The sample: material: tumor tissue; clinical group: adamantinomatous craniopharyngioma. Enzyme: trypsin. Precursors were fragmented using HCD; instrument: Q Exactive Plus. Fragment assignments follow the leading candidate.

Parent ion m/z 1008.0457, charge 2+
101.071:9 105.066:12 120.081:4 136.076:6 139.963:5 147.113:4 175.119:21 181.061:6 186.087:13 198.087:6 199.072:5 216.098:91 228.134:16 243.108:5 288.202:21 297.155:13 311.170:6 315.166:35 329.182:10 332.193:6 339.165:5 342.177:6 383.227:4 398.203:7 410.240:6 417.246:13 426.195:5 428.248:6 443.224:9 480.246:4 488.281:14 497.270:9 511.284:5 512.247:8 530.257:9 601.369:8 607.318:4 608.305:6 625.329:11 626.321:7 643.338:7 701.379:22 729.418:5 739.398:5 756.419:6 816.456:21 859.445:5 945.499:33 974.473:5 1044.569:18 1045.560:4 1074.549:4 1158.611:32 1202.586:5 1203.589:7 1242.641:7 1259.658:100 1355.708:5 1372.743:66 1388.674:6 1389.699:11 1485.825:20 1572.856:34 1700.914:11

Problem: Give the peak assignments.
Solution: 175.119 y1 +R, 288.202 y2 +I, 417.246 y3 +E, 488.281 y4 +A, 601.369 y5 +L, 729.418 y6 +Q, 816.456 y7 +S, 945.499 y8 +E, 1044.569 y9 +V, 1158.611 y10 +N, 1259.658 y11 +T, 1372.743 y12 +I, 1485.825 y13 +L, 1572.856 y14 +S, 1700.914 y15 +Q, 216.098 b2 +SQ, 315.166 b3 +V, 443.224 b4 +Q, 530.257 b5 +S, 643.338 b6 +L, 756.419 b7 +I, 1242.641 y11-NH3, 1355.708 y12-NH3, 198.087 b2-H2O, 199.072 b2-NH3, 297.155 b3-H2O, 426.195 b4-NH3, 512.247 b5-H2O, 625.329 b6-H2O, 739.398 b7-NH3, 228.134 int(QV), 311.170 int(QSL-H2O), 329.182 int(QSL), 428.248 int(VQSL), 101.071 Imm-Q

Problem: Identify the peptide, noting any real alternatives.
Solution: SQVQSLITNVESQLAEIR
Confidence: 0.99